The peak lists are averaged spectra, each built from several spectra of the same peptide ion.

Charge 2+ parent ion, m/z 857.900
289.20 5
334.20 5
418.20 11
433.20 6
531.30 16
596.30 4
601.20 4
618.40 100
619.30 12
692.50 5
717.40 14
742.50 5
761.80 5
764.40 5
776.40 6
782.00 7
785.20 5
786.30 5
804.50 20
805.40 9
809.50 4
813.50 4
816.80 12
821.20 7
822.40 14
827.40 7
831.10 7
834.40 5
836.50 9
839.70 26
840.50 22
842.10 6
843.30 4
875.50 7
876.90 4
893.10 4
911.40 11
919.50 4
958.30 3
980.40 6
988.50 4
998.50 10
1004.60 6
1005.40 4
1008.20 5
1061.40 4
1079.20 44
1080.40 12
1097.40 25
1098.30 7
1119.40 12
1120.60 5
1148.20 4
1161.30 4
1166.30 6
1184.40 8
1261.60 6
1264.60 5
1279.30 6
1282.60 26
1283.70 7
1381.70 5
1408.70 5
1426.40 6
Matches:
  DFAVYDEASVSLEGGR (0.99)
Chemical formula: C74H111N19O28
Share of listed intensity explained: 58%
Protein match: Uncharacterized protein C1039.02 (SPAC1039.02, Q9US39)
Location: 274-289
Organism: Schizosaccharomyces pombe
Peaks accounted for:
| m/z | ion |
|---|---|
| 289.20 | y3 |
| 334.20 | b3 |
| 418.20 | y4 |
| 433.20 | b4 |
| 531.30 | y5 |
| 596.30 | b5 |
| 618.40 | y6 |
| 619.30 | y6 M+1 |
| 717.40 | y7 |
| 786.30 | y8-H2O |
| 804.50 | y8 |
| 805.40 | y8 M+1 |
| 822.40 | b7-H2O |
| 875.50 | y9 |
| 911.40 | b8 |
| 980.40 | b9-H2O |
| 998.50 | b9 |
| 1004.60 | y10 |
| 1005.40 | y10 M+1 |
| 1097.40 | b10 |
| 1098.30 | b10 M+1 |
| 1119.40 | y11 |
| 1120.60 | y11 M+1 |
| 1184.40 | b11 |
| 1264.60 | y12-H2O |
| 1282.60 | y12 |
| 1283.70 | y12 M+1 |
| 1381.70 | y13 |
| 1408.70 | b13-H2O |

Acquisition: The sample was taken from Schizosaccharomyces pombe. Note that fragmentation was by CID. MS2 resolution: low (0.5 m/z tolerance).